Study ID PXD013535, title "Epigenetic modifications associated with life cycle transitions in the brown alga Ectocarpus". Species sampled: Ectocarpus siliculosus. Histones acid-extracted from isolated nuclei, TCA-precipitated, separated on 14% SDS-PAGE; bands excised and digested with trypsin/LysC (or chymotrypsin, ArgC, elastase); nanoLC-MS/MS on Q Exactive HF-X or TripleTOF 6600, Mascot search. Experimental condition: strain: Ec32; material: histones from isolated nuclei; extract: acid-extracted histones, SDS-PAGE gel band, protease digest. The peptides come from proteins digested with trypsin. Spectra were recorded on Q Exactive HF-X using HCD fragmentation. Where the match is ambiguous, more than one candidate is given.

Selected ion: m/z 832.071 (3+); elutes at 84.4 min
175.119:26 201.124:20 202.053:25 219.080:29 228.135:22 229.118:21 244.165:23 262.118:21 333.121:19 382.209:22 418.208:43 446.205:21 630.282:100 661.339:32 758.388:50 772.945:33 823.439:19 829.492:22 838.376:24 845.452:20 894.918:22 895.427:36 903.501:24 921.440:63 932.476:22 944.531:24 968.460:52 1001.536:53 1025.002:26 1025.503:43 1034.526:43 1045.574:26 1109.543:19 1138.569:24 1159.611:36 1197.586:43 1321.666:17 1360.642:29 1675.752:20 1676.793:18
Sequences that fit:
1) AM(+15.99)GGLLFIDEAYYLYKPDNER: 99%
Mods: oxidation on M2
Calculated monoisotopic mass: 2493.1886 Da
Share of listed intensity explained: 65%
Bonds covered: 14 of 20
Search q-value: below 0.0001
Organism: Ectocarpus siliculosus
Observed mass: 2493.191 Da
Order not fixed by the main ion series: A1-M2, D9-A11, P17-D18, N19-E20
Fragment annotation: 175.12 y(1)+, 201.12 internal ID-CO, 219.08 b(2)+, 228.14 internal GGL, 229.12 internal ID, 333.12 b(4)+, 382.21 b(5)-CH4SO+, 418.21 y(3)+, 446.21 b(5)+, 630.28 y(5)+, 758.39 y(6)+, 838.38 y(13)++, 894.92 y(14)++, 895.43 y(14)++ 13C, 921.44 y(7)+, 968.46 y(15)++, 1025.00 y(16)++, 1025.50 y(16)++ 13C, 1034.53 y(8)+, 1138.57 y(19)++, 1197.59 y(9)+, 1360.64 y(10)+, 1675.75 y(13)+